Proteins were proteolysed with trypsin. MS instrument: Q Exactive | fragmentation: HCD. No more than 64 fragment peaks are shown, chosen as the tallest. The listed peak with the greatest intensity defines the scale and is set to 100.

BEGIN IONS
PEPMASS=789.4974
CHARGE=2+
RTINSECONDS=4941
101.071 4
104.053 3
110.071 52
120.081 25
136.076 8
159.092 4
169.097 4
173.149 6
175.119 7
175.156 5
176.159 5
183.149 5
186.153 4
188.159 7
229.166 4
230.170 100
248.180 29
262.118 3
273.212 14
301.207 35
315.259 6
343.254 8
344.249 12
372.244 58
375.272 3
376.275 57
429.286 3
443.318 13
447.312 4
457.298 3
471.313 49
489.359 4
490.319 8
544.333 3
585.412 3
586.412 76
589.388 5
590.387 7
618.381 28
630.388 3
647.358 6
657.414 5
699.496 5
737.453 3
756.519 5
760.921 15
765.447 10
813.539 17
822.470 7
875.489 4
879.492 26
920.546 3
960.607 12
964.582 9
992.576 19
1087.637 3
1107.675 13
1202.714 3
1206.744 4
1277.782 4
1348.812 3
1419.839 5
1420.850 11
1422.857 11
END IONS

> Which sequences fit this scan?
(tmt)-AAVFFGGLPIK(tmt)
Probability: 0.99

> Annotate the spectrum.
376.275 y1 | 489.359 y2 | 586.412 y3 | 699.496 y4 | 756.519 y5 | 813.539 y6 | 960.607 y7 | 1107.675 y8 | 1206.744 y9 | 1277.782 y10 | 301.207 b1 | 372.244 b2 | 471.313 b3 | 618.381 b4 | 765.447 b5 | 822.470 b6 | 879.492 b7 | 992.576 b8 | 1202.714 b10 | 273.212 a1 | 344.249 a2 | 443.318 a3 | 590.387 a4 | 737.453 a5 | 964.582 a8 | 262.118 FGG internal | 120.081 immonium F | 230.170 whole tag